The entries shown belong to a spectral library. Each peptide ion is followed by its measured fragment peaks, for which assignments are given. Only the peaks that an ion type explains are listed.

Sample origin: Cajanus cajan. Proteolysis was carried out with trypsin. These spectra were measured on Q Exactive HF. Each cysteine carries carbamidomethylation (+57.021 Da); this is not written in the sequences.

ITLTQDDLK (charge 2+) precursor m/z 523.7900
130.087 (0.14) y1-NH3; 147.113 (0.26) y1;
187.144 (1.00) a2; 197.129 (0.34) b2-H2O;
212.103 (0.03) TQ-H2O internal; 215.139 (0.41) b2;
230.114 (0.15) TQ internal; 231.062 (0.03) DD internal;
242.186 (0.07) y2-H2O; 244.093 (0.05) QD internal;
260.197 (0.41) y2; 310.213 (0.09) b3-H2O;
344.146 (0.03) DDL internal; 345.140 (0.08) TQD internal;
359.119 (0.20) QDD internal; 375.223 (0.22) y3;
460.167 (0.27) TQDD internal; 490.251 (0.22) y4;
600.298 (0.11) y5-H2O; 601.282 (0.15) y5-NH3;
618.311 (0.28) y5; 701.345 (0.04) y6-H2O;
702.329 (0.03) y6-NH3; 719.357 (0.91) y6;
814.431 (0.10) y7-H2O; 832.442 (0.89) y7;
915.476 (0.13) y8-H2O; 933.489 (0.70) y8
Match probability: 0.99

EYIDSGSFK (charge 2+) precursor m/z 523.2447
130.086 (0.12) y1-NH3; 136.076 (0.47) imm(Y);
147.113 (0.20) y1; 185.056 (0.02) DS-H2O internal;
201.123 (0.05) ID-CO internal; 203.066 (0.06) DS internal;
214.082 (0.02) SGS-H2O internal; 229.118 (0.09) ID internal;
232.093 (0.04) SGS internal; 242.077 (0.05) DSG-H2O internal;
260.088 (0.03) DSG internal; 265.118 (0.61) a2;
275.102 (0.08) b2-H2O; 276.171 (0.05) y2-H2O;
293.113 (0.07) b2; 294.181 (0.27) y2;
316.151 (0.02) IDS internal; 347.120 (0.09) DSGS internal;
363.203 (0.02) y3-H2O; 381.213 (0.12) y3;
388.187 (0.02) b3-H2O; 420.224 (0.04) y4-H2O;
438.234 (0.16) y4; 507.257 (0.06) y5-H2O;
525.266 (0.59) y5; 622.283 (0.17) y6-H2O;
640.293 (1.00) y6; 735.368 (0.05) y7-H2O;
753.377 (0.38) y7
Match probability: 0.99

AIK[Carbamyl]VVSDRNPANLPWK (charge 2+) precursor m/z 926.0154
130.086 (0.03) y1-NH3; 147.113 (0.09) y1;
157.133 (0.10) a2; 159.092 (0.03) imm(W);
185.128 (0.05) b2; 256.145 (0.25) PW-CO internal;
284.139 (0.48) PW internal; 333.192 (0.26) y2;
339.203 (0.05) b3-NH3; 356.229 (0.26) b3;
412.233 (0.03) y3-H2O; 430.245 (1.00) y3;
438.270 (0.03) b4-NH3; 455.297 (0.07) b4;
513.788 (0.03) b9^2; 543.329 (0.14) y4;
548.305 (0.05) y9^2; 589.320 (0.02) b11-NH3^2;
597.833 (0.05) b11^2; 657.372 (0.03) y5;
825.459 (0.10) y7; 833.956 (0.02) y14^2;
912.526 (0.03) b8; 917.503 (0.27) precursor-NH3^2;
939.503 (0.05) y8; 1009.542 (0.07) b9-NH3;
1026.569 (0.10) b9; 1095.603 (0.16) y9;
1166.664 (0.02) a11; 1194.658 (0.10) b11;
1280.633 (0.03) y11-NH3; 1291.681 (0.10) b12-NH3;
1297.666 (0.17) y11; 1308.703 (0.17) b12;
1393.789 (0.31) a13; 1396.731 (0.22) y12;
1404.761 (0.21) b13-NH3; 1421.789 (0.35) b13;
1495.799 (0.18) y13
Match probability: 0.90